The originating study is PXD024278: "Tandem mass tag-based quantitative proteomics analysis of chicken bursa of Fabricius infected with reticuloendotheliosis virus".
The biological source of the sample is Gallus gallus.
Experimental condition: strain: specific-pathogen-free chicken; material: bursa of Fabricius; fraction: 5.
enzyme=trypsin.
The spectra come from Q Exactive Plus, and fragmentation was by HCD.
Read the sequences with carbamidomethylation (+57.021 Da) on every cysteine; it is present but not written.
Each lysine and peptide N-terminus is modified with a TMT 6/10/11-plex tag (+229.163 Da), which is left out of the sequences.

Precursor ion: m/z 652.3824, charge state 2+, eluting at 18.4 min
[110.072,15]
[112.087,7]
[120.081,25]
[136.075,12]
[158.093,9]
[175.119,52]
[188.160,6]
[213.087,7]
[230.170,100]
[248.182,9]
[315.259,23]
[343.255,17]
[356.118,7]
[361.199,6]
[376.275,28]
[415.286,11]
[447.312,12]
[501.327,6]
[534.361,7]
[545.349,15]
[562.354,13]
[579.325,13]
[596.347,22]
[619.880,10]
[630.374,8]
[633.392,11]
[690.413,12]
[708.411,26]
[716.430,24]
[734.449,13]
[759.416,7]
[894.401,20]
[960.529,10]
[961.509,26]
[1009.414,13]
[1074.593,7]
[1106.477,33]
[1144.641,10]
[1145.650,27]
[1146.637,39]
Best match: ITTYPPGAVR
Confidence: fairly high, 90%
Modifications: only the fixed ones
Formula: C57[13C]4H99N14[15N]O16
Mass error: +0.3 ppm
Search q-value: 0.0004
From protein: E3 ubiquitin-protein ligase MYCBP2 (MYCBP2, A0A8V0X3S6)
Species: Gallus gallus
Order taken from the database: P5-V9
Peak annotations: 112.087 = imm(R-NH3), 136.075 = imm(Y), 158.093 = y1-NH3, 175.119 = y1, 230.170 = intact tag, 315.259 = a1, 343.255 = b1, 545.349 = b3, 579.325 = y6-NH3, 596.347 = y6, 708.411 = b4, 759.416 = y7, 961.509 = y9